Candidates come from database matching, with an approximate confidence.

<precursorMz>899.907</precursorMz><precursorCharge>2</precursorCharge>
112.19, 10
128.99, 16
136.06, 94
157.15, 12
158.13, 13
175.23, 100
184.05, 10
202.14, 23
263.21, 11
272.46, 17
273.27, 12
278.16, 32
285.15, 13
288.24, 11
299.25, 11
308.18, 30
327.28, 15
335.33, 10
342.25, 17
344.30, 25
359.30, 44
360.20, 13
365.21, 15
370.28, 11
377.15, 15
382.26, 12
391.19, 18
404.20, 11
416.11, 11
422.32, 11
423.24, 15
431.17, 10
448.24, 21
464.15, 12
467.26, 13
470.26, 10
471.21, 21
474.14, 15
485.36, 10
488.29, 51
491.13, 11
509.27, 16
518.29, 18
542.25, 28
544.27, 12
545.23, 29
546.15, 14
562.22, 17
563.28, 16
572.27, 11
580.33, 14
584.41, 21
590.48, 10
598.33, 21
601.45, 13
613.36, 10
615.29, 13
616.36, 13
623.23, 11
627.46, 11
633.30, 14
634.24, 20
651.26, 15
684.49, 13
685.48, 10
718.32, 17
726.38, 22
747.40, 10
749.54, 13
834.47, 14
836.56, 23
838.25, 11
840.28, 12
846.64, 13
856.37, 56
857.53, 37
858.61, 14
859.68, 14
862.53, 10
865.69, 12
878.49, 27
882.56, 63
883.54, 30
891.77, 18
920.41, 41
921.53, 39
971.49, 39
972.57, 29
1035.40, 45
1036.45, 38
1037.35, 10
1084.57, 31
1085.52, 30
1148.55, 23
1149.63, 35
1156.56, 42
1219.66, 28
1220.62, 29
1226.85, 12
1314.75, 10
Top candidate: SGYNSAALN(+0.98)GDM(+15.99)NQALR 85% or SGYNSAALNGDM(+15.99)NQ(+0.98)ALR 10%
Matched intensity: 34%; Observed mass: 1797.799 Da; Order not fixed by the main ion series: G2-Y3, G10-M12, N13-Q14
Peak labels for the leading candidate: 136.06 -> imm. Y; 157.15 -> y1-H2O; 158.13 -> y1-NH3; 175.23 -> y1; 288.24 -> y2; 308.18 -> b3; 342.25 -> y3-NH3; 359.30 -> y3; 360.20 -> y3 13C; 404.20 -> b4-H2O; 422.32 -> b4; 509.27 -> b5; 518.29 -> y9²⁺; 562.22 -> b6-H2O; 580.33 -> b6; 584.41 -> y5-NH3; 601.45 -> y5; 623.23 -> a7; 633.30 -> b7-H2O; 634.24 -> b7-NH3; 651.26 -> b7; 747.40 -> b8-NH3; 856.37 -> y16²⁺; 920.41 -> y8; 1035.40 -> y9; 1148.55 -> y10; 1219.66 -> y11

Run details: Proteins were cut into peptides with trypsin. The instrument was Orbitrap Fusion Lumos. Expect fragment mass errors of up to 0.5 m/z.